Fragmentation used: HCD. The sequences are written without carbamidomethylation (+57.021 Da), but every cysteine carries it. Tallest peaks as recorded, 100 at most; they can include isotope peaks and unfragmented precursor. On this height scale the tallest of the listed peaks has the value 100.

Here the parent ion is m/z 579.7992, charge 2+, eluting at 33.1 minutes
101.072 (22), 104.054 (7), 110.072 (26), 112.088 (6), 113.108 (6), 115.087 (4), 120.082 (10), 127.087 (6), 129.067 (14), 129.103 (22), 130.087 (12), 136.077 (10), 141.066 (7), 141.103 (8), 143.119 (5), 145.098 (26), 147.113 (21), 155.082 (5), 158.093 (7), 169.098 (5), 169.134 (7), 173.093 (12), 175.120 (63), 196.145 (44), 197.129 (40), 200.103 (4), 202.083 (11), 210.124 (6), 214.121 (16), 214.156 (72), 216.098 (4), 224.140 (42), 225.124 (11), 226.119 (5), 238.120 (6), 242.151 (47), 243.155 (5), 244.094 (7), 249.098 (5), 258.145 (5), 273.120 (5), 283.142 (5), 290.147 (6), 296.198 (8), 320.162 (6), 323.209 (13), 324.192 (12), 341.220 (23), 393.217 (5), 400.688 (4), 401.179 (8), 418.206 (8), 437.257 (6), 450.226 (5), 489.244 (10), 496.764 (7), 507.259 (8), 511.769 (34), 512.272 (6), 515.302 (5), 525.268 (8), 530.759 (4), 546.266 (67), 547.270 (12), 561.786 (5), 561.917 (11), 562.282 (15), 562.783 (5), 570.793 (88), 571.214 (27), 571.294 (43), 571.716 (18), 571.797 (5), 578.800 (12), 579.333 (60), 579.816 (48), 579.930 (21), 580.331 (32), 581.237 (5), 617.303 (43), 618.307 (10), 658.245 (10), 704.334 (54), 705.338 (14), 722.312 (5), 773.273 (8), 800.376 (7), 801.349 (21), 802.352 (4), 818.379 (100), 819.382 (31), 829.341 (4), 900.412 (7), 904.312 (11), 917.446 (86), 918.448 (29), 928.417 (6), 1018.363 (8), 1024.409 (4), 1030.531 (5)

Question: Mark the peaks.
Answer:
mz,ion
175.120,y1 +R
290.147,y2 +D
418.206,y3 +Q
489.244,y4 +A
546.266,y5 +G
617.303,y6 +A
704.334,y7 +S
818.379,y8 +N
917.446,y9 +V
1030.531,y10 +L
242.151,b2 +QL
341.220,b3 +V
158.093,y1-NH3
273.120,y2-NH3
401.179,y3-NH3
801.349,y8-NH3
400.688,y8-H2O²⁺
900.412,y9-NH3
450.226,y9-H2O²⁺
507.259,y10-NH3²⁺
224.140,b2-H2O
225.124,b2-NH3
323.209,b3-H2O
324.192,b3-NH3
437.257,b4-H2O
525.268,b5-NH3
101.072,a1
214.156,a2
570.793,precursor-H2O²⁺
129.067,int AG
200.103,int AQ
202.083,int NS
214.121,int VN
216.098,int SAG
244.094,int QD
112.088,imm(R-NH3)
243.155,b2 iso1
547.270,y5 iso1
571.294,precursor-H2O²⁺ iso1
571.797,precursor-H2O²⁺ iso2
618.307,y6 iso1
705.338,y7 iso1
802.352,y8-NH3 iso1
819.382,y8 iso1
918.448,y9 iso1

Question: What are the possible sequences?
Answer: QLVNSAGAQDR 99%

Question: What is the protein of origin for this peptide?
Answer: Phenylalanine--tRNA ligase, mitochondrial (FARS2, O95363), residues 297 to 307.

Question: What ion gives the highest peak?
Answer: What appears at m/z 818.379 is y8, namely the last 8 residues (NSAGAQDR), charge 1+.

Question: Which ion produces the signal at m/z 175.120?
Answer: It is y1 at m/z 175.120: the last residue (R), charge 1+.

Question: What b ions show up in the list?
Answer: b2 and b3.